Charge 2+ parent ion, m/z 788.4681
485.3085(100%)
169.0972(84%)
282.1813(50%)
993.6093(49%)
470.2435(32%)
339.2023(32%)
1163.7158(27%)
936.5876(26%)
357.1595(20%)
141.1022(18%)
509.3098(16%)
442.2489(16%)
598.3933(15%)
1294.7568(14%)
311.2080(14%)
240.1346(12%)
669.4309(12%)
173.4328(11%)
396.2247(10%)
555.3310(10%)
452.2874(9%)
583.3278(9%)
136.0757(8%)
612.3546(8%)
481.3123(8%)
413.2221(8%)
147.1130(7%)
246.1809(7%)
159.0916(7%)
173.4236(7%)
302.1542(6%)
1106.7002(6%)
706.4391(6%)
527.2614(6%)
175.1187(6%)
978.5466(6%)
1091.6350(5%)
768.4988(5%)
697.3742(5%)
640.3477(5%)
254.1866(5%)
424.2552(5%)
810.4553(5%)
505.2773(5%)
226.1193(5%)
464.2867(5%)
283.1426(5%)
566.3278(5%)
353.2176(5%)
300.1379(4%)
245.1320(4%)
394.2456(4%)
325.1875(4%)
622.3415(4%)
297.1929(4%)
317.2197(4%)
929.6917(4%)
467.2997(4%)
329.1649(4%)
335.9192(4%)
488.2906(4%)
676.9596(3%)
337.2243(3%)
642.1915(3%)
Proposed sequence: PAIMGIGPAVAIPAAVK
ID confidence: very high
Modifications: none | Molecular formula: C73H126N18O18S | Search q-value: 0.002 | Peptide ends: one end was not made by the enzyme | Order not shown by the fragments: P1-A2, P8-A9, P13-A14
What each peak is:
- 147.1130: y1+ +K
- 246.1809: y2+ +V
- 317.2197: y3+ +A
- 485.3085: y5+ +PA
- 598.3933: y6+ +I
- 669.4309: y7+ +A
- 768.4988: y8+ +V
- 936.5876: y10+ +PA
- 993.6093: y11+ +G
- 1106.7002: y12+ +I
- 1163.7158: y13+ +G
- 1294.7568: y14+ +M
- 169.0972: b2+ +PA
- 282.1813: b3+ +I
- 413.2221: b4+ +M
- 470.2435: b5+ +G
- 583.3278: b6+ +I
- 640.3477: b7+ +G
- 978.5466: b11+
- 1091.6350: b12+ +I
- 622.3415: b7-H2O+
- 141.1022: a2+
- 254.1866: a3+
- 442.2489: a5+
- 555.3310: a6+
- 612.3546: a7+
- 226.1193: int(GPA)
- 240.1346: int(PAA)
- 245.1320: int(IM)
- 302.1542: int(IMG)
- 325.1875: int(GIGP)
- 339.2023: int(IGPA)
- 353.2176: int(AIPA)
- 452.2874: int(PAVAI)

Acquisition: Cleaved with trypsin. Which instrument and fragmentation? Orbitrap Fusion and HCD.